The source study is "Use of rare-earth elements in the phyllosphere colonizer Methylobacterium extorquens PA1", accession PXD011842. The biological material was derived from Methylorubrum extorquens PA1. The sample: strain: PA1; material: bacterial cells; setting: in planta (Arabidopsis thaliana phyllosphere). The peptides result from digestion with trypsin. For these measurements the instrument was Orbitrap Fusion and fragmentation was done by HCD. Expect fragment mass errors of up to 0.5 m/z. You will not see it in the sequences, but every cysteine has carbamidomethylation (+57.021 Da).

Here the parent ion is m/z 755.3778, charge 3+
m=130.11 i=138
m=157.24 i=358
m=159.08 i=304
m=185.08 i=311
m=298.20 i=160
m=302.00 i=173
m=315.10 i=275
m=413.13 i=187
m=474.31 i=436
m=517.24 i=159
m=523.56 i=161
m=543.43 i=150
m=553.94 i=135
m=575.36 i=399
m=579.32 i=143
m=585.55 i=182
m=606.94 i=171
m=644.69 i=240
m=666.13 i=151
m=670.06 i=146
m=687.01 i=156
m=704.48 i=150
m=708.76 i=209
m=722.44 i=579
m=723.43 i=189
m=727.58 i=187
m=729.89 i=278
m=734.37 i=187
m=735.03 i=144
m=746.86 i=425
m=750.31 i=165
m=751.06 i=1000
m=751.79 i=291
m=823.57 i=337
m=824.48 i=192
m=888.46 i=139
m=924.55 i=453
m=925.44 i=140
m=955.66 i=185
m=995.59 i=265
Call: ALIDQWLDWQATTFTPAMR
ID confidence: confident
Not ruled out: -
Mods: none | Formula: C104H154N26O29S | Monoisotopic mass: 2263.1096 Da | Share of listed intensity explained: 47% | Bonds covered: 11 of 18 | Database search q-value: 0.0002 | Precursor neutral mass: 2263.112 Da
Interpreted peaks: 722.44 [y6], 924.55 [y8], 474.31 [y4], 575.36 [y5], 157.24 [a2], 823.57 [y7], 185.08 [b2], 159.08 [imm W], 995.59 [y9], 824.48 [y7 iso1], 723.43 [y6 iso1], 727.58 [b6], 413.13 [b4], 955.66 [b8], 298.20 [b3], 925.44 [y8 iso1]